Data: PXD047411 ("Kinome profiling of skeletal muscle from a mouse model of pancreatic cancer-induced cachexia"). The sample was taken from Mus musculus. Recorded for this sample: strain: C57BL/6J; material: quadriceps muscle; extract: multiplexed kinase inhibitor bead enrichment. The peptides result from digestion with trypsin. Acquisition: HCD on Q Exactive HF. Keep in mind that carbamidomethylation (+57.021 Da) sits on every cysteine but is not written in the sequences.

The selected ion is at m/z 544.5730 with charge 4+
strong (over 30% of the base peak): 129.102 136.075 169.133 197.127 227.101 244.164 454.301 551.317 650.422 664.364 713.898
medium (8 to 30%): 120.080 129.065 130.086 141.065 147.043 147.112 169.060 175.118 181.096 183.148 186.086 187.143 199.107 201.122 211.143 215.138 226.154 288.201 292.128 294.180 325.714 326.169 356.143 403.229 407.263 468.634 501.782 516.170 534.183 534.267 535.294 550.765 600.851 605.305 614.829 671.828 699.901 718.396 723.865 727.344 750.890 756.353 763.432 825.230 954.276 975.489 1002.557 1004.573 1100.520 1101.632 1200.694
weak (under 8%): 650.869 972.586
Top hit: VPEPPKKPVPEEVVPVPIPK
Confidence: 90%
Precursor error: -3.9 ppm
Explained intensity: 46%
Bond coverage: 9 of 19
Species: Mus musculus
Stretches of unproven order: V1-P2, P4-V9, P10-E12, P15-V16, P17-I18
Interpreted peaks:
147.11	y1
244.16	y2
454.30	y4
650.42	y6
325.71	y6^2+
197.13	b2
326.17	b3
972.59	b9
664.36	b12^2+
713.90	b13^2+
763.43	b14^2+
129.10	y1-18
130.09	y1-17
226.15	y2-18
169.13	a2
294.18	int PVP
356.14	int PEE
407.26	int PVPI
Probable second peptide in the scan: GQDDLKEQLAMVER [z=3] - y1 175.12, b2 186.09, y3 403.23, y4 534.27, y5 605.31, y8 975.49